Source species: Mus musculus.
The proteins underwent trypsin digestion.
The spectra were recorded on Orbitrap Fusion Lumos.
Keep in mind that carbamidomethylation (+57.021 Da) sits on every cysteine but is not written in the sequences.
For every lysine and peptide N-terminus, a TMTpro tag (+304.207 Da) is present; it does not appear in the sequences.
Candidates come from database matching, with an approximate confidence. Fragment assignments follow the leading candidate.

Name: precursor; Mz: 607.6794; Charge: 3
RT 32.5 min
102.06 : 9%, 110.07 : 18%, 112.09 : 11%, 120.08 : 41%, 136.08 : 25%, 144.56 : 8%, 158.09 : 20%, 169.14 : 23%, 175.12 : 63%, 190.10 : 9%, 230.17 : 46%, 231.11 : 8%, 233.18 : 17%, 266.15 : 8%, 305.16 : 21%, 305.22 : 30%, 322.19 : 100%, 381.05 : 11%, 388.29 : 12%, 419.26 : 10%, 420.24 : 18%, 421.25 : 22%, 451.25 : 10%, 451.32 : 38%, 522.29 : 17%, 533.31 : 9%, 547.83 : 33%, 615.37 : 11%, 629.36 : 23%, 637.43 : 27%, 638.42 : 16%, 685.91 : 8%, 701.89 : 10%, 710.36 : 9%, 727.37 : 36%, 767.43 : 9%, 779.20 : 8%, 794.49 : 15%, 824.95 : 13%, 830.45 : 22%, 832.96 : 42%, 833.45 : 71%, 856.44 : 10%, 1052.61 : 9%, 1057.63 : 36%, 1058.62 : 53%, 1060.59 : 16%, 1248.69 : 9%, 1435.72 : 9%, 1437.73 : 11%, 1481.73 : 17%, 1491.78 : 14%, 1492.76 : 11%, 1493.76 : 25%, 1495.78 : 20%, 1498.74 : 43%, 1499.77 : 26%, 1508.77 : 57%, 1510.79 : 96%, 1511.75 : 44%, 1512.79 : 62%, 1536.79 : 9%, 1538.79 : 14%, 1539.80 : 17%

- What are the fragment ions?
  y1 +R	175.12
y2 +F	322.19
y5 +YLE	727.37
y6 +E	856.44
y8(2+) +NK	701.89
b1 +N	419.26
b2 +N	533.31
b4(2+) +KE	547.83
b5(2+) +Y	629.36
b6(2+) +L	685.91
y1-17	158.09
y2-17	305.16
y5-17	710.36
Imm-E	102.06
Imm-R-17	112.09
Imm-F	120.08
Imm-Y	136.08
whole tag	305.22

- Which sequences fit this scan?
  NNKEYLEFR (prob. 99%)